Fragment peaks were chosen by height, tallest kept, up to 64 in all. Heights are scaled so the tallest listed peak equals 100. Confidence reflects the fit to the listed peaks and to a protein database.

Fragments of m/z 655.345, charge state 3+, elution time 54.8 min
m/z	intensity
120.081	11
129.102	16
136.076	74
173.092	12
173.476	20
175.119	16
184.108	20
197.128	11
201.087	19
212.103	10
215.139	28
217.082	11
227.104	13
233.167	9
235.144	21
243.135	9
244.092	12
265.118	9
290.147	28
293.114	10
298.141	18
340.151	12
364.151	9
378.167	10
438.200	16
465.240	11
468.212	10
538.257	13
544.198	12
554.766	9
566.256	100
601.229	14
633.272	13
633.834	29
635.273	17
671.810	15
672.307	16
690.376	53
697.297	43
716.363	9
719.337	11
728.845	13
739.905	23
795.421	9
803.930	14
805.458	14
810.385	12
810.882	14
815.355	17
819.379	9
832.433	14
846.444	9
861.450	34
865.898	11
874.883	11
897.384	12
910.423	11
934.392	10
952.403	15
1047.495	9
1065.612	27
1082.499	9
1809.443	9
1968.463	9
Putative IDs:
1) EIDQVIGSHRLPTLDDR | 0.99
Modified residues: none | Elemental formula: C83H138N26O29 | Monoisotopic mass: 1963.0123 Da | Bond coverage: 8 of 16 | Neutral mass: 1963.013 Da | Residues the ladder does not order: E1-I2, G7-L11, P12-D15
What each peak is: [(175.119, "y1"), (290.147, "y2"), (716.363, "y6"), (633.834, "y11^2"), (690.376, "y12^2"), (739.905, "y13^2"), (803.930, "y14^2"), (861.450, "y15^2"), (243.135, "b2"), (795.421, "y14-NH3^2"), (340.151, "b3-H2O"), (468.212, "b4-H2O"), (215.139, "a2")]

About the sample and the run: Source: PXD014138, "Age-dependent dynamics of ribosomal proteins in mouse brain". Sample origin: Mus musculus. Sample conditions: strain: CD-1 IGS. Proteolysis was carried out with trypsin. The mass spectrometer was Orbitrap Fusion.